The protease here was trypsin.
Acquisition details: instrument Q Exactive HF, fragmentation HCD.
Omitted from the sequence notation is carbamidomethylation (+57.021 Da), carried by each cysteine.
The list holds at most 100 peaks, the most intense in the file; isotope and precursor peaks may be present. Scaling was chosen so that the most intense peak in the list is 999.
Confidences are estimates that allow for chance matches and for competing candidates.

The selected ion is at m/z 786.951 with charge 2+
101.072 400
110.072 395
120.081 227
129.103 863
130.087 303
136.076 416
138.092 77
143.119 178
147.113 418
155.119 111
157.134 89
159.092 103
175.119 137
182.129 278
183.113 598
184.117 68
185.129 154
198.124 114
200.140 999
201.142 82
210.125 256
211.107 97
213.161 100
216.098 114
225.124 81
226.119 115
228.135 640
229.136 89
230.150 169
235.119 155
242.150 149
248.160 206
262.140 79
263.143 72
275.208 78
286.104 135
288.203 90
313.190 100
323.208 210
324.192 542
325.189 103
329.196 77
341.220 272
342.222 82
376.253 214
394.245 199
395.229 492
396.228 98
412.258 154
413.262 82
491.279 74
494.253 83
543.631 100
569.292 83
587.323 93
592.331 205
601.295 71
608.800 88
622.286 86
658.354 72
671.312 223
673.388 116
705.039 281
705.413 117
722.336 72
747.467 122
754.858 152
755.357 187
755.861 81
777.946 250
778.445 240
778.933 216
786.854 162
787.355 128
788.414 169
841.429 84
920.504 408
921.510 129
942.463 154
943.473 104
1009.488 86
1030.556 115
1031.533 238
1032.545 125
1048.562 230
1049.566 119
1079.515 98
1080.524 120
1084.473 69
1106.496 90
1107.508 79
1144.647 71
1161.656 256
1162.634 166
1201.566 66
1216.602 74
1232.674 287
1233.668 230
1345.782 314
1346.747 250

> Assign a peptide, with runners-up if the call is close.
QVLALQSQLTDTKK (prob. 0.99)

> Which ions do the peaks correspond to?
101.072 is a1 | 129.103 is y1-H2O | 130.087 is y1-NH3 | 147.113 is y1 | 157.134 is int LA-CO | 185.129 is int LA | 200.140 is a2 | 201.142 is a2 iso1 | 210.125 is b2-H2O | 211.107 is b2-NH3 | 213.161 is int VL | 216.098 is int QS | 228.135 is b2 | 229.136 is b2 iso1 | 230.150 is int TK | 242.150 is int LQ | 275.208 is y2 | 313.190 is int ALQ | 323.208 is b3-H2O | 324.192 is b3-NH3 | 341.220 is b3 | 342.222 is b3 iso1 | 376.253 is y3 | 394.245 is b4-H2O | 395.229 is b4-NH3 | 412.258 is b4 | 413.262 is b4 iso1 | 491.279 is y4 | 592.331 is y5 | 673.388 is y12^2 | 705.413 is y6 | 777.946 is precursor-H2O^2 | 778.445 is precursor-H2O^2 iso1 | 920.504 is y8 | 921.510 is y8 iso1 | 1030.556 is y9-H2O | 1031.533 is y9-NH3 | 1032.545 is y9-NH3 iso1 | 1048.562 is y9 | 1049.566 is y9 iso1 | 1161.656 is y10 | 1232.674 is y11 | 1233.668 is y11 iso1 | 1345.782 is y12

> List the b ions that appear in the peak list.
b2, b3 and b4.

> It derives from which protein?
Myosin-10 (PAL_GLEAN10010236, L5JXR9), residues 1393 to 1406.

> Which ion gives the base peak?
At m/z 200.140: a2, corresponding to the first 2 residues (QV), charge 1+, minus CO.

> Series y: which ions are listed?
y1, y2, y3, y4, y5, y6, y8, y9, y10, y11 and y12.